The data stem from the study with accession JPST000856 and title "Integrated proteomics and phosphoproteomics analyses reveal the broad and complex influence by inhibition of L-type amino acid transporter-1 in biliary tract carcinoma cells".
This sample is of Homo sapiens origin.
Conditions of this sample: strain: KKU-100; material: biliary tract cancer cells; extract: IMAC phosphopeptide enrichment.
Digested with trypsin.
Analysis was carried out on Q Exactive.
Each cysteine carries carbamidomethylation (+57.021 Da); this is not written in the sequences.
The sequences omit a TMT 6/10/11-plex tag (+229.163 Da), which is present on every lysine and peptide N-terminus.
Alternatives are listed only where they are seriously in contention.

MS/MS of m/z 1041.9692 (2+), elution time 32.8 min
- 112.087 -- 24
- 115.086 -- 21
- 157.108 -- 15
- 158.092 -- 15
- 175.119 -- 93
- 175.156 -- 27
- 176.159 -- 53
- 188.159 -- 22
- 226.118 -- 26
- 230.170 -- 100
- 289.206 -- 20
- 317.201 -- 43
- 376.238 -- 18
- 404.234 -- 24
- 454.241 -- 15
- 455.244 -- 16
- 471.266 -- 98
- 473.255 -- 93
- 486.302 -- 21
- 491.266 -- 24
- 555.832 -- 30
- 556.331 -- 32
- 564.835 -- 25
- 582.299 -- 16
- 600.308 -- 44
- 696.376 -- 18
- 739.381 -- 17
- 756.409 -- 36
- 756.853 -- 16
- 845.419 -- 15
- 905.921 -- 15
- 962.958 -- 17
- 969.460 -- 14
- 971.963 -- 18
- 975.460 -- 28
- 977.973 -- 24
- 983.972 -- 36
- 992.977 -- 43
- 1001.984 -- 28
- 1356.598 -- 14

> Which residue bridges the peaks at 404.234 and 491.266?
The spacing comes out at 87.032. That corresponds to serine (S), residue mass 87.032.

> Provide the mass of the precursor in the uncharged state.
From (m/z − 1.00728) × 2 we get 2081.924 Da.

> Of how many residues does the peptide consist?
17 residues long.

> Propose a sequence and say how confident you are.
{"SSSPAGET(ph)EGDREPQAR": "strong", "SSS(ph)PAGETEGDREPQAR": "very weak"}
The doubt is over which residue is modified.

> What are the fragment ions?
immonium R-NH3 at 112.087, y1-H2O+ at 157.108, y1-NH3+ at 158.092, y1+ at 175.119, int PQ at 226.118, tag ion at 230.170, a1+ at 289.206, b1+ at 317.201, a2+ at 376.238, b2+ at 404.234, y4-NH3+ at 454.241, y4+ at 471.266, b3-H2O+ at 473.255, b3+ at 491.266, y5-H2O+ at 582.299, y5+ at 600.308, y6-NH3+ at 739.381, y6+ at 756.409, b7+ at 845.419, b16-H3PO4++ at 905.921, precursor-H3PO4++ at 992.977

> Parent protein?
Death-inducer obliterator 1 (DIDO1, Q9BTC0), residues 1712 to 1728.

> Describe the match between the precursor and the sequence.
The computed m/z is 1041.9682; the error is therefore +1.0 ppm.

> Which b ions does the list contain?
b1, b2, b3 and b7.